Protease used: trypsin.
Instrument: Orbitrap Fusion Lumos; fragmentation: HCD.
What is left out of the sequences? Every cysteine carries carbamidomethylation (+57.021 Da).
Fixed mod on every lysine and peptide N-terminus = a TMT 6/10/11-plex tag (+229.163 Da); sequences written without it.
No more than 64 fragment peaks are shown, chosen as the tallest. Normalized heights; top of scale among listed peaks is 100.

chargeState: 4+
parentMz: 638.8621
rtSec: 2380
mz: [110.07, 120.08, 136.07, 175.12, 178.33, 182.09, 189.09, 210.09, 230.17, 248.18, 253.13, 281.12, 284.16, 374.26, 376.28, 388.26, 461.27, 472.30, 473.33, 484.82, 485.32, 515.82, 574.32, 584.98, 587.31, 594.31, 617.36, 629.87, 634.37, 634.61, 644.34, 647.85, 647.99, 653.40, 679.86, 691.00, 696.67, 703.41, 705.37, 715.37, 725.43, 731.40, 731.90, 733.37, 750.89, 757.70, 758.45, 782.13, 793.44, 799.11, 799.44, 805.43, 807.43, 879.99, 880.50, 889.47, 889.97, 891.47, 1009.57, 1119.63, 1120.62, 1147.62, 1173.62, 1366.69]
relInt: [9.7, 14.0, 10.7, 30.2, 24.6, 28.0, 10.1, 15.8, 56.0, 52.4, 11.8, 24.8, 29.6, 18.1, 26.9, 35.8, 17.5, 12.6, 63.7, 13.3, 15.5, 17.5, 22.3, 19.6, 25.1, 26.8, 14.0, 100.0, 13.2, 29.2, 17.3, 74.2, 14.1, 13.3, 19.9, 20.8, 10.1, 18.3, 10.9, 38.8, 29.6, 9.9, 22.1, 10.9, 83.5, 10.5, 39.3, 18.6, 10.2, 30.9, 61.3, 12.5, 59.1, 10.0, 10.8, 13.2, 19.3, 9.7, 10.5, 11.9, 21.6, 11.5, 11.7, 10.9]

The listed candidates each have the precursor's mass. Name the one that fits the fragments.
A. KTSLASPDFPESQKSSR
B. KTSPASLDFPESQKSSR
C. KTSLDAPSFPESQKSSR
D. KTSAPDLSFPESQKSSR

KTSPASLDFPESQKSSR, listed as B.

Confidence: high
Assigned peaks:
m/z 629.87: b8++
m/z 647.85: y9++
m/z 230.17: intact tag
m/z 388.26: b3++
m/z 175.12: y1
m/z 634.61: parent-NH3++++
m/z 574.32: y8++
m/z 889.97: y14++ M+1
m/z 703.41: b9++
m/z 515.82: b6++
m/z 461.27: y6++
m/z 120.08: F immonium
m/z 634.37: parent-H2O++++
m/z 889.47: y14++
m/z 472.30: b5++
m/z 805.43: y12++
m/z 1147.62: y8
m/z 705.37: y10++
m/z 793.44: b16+++